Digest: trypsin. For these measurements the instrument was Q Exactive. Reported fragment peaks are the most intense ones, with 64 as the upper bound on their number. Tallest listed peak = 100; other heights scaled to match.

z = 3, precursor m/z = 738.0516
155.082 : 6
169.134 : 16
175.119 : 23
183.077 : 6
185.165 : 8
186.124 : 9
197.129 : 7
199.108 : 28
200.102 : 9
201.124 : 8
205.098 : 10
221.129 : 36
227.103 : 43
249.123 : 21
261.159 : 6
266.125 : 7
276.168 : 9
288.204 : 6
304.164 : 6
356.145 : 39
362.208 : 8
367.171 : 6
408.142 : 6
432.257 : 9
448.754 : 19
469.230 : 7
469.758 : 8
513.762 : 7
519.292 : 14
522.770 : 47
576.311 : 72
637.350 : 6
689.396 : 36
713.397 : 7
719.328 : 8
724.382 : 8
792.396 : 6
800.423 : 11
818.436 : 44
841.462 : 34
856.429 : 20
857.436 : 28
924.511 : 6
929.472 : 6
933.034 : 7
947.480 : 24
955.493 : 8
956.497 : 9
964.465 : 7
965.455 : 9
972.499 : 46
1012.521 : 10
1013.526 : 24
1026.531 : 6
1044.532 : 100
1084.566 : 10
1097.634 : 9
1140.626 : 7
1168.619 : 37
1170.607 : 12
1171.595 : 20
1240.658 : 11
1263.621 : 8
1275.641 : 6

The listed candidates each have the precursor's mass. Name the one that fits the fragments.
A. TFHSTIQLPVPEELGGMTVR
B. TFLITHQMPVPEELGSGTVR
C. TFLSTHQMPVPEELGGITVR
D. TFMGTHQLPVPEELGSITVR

B, TFLITHQMPVPEELGSGTVR.

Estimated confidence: 0.99
Assigned peaks:
  175.12 y1
  432.26 y4
  519.29 y5
  576.31 y6
  689.40 y7
  818.44 y8
  947.48 y9
  1044.53 y10
  522.77 y10 2+
  1240.66 y12
  249.12 b2
  362.21 b3
  713.40 b6
  841.46 b7
  972.50 b8
  1168.62 b10
  800.42 y8-H2O
  929.47 y9-H2O
  1026.53 y10-H2O
  513.76 y10-H2O 2+
  221.13 a2
  1140.63 a10
  169.13 int PV-CO
  197.13 int PV
  199.11 int PE-CO
  201.12 int TV
  227.10 int PE
  261.16 int FL
  266.13 int HQ
  356.15 int PEE
  367.17 int THQ
  469.23 int PEEL